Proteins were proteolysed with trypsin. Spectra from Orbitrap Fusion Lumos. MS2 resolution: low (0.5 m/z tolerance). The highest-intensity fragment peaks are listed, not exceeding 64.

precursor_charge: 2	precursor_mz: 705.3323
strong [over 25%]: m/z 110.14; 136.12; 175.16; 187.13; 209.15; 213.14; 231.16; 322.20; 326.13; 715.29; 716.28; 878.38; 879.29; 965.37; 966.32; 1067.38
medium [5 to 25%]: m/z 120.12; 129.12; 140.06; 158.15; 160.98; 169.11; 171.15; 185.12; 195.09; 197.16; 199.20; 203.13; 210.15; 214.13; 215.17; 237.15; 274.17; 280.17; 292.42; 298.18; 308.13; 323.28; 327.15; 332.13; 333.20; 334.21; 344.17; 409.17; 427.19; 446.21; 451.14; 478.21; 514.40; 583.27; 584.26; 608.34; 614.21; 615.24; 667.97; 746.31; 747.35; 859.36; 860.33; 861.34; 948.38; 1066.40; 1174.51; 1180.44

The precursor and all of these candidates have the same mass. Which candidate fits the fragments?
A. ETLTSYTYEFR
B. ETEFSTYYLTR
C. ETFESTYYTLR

Answer A: ETLTSYTYEFR. Matching the b and y ions to the spectrum gives 10 for A, 4 for B and 4 for C.

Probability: 99%
Assigned peaks: b2-H2O+ (213.14); y7+ (965.37); b3-H2O+ (326.13); y1+ (175.16); y5+ (715.29); y2+ (322.20); Imm-Y (136.12); b2+ (231.16); y6+ (878.38); b4-H2O+ (427.19); y6-H2O+ (860.33); y8+ (1066.40); a2+ (203.13); y4+ (614.21); y7-NH3+ (948.38); y3+ (451.14); Imm-F (120.12); b3+ (344.17)